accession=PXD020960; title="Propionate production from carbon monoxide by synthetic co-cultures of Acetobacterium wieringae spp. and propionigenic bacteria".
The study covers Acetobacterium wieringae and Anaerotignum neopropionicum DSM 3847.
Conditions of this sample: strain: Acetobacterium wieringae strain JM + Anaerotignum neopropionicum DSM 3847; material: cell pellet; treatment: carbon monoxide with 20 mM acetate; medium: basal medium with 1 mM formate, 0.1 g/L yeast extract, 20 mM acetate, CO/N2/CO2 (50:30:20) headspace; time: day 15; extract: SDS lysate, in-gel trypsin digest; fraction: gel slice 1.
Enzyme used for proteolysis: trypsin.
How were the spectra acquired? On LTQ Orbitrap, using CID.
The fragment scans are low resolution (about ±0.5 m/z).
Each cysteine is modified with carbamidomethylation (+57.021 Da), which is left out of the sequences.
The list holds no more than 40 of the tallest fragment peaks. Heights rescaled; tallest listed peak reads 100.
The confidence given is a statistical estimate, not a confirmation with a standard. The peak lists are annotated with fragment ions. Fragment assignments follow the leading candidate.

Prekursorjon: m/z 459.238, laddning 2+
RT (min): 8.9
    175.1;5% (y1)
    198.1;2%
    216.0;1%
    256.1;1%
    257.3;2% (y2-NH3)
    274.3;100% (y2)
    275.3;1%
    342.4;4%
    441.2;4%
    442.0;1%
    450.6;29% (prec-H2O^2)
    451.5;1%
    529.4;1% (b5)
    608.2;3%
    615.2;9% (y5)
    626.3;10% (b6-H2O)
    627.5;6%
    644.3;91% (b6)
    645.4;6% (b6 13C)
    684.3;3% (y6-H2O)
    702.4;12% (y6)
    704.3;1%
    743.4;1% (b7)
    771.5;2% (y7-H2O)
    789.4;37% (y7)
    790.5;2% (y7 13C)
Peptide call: KSSPEDVR (0.99)
Modified residues: none | Elemental formula: C37H64N12O15 | Calculated mass: 916.4614 Da | Explained intensity: 92% | Taxon: Acetobacterium wieringae | Measured neutral mass: 916.461 Da | Order taken from the database: P4-E5